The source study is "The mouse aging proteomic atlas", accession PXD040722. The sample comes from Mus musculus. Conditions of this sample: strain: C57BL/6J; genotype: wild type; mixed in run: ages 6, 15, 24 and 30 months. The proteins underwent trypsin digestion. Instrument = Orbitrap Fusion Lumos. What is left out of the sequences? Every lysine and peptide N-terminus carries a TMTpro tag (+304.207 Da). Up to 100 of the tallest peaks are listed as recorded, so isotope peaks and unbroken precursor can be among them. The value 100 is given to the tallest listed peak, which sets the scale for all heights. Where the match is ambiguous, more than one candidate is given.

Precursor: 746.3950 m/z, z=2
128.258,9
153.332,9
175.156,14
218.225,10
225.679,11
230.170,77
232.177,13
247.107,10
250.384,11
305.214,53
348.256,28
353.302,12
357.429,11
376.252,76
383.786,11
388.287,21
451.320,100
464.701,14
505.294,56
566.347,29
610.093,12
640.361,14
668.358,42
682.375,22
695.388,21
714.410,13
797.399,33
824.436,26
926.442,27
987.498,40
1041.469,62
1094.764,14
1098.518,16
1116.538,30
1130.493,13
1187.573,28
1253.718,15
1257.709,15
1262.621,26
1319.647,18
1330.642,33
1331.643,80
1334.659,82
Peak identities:
* 305.21 = whole tag
* 348.26 = a1
* 376.25 = b1
* 451.32 = y1
* 505.29 = b2
* 566.35 = y2
* 640.36 = a3
* 668.36 = b3
* 695.39 = y3
* 797.40 = b4
* 824.44 = y4
* 926.44 = b5
* 987.50 = y5
* 1041.47 = b6
* 1098.52 = y6-H2O
* 1116.54 = y6
Likeliest peptide: AEYEEDK (0.99)
Calculated mass: 1490.7750 Da
From protein: Nebulin (Neb, A0A571BF58)
Organism: Mus musculus
Order not shown by the fragments: none